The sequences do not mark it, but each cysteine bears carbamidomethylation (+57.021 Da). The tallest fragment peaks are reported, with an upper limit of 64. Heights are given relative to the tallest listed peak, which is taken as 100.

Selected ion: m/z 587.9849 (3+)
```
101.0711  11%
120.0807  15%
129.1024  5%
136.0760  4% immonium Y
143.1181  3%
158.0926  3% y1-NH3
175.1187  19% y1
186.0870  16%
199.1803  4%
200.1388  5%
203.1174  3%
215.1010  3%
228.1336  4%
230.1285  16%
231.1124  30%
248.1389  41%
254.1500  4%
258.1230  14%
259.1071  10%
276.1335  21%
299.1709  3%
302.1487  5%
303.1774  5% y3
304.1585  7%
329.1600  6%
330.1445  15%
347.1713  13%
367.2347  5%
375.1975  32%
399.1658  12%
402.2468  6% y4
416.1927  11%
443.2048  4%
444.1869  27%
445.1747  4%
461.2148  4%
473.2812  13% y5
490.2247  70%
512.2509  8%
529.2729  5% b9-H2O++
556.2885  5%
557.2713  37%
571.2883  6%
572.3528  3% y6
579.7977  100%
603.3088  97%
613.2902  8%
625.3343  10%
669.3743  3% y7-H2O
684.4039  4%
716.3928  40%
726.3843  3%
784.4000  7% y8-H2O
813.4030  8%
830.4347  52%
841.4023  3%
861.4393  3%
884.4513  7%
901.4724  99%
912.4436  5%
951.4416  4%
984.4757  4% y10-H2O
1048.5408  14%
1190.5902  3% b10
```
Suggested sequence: IKELYLEADDVAVAGR 0.90
Modifications: none | Chemical formula: C78H128N20O26 | Error: +1.1 ppm | Share of listed intensity explained: 8% | Neutral mass: 1760.933 Da
Probably mixed in: QFANLLDAER, 2+, precursor 588.80. Ions: b2 276.1335, y2 304.1585, b3 347.1713, y3 375.1975, b4 461.2148, y4 490.2247, y5 603.3088, y6 716.3928, y7 830.4347, y8 901.4724, y9 1048.5408

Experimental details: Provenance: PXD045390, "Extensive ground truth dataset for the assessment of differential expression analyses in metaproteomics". The proteins underwent trypsin digestion. Spectra were recorded on Orbitrap Exploris 480 using HCD fragmentation.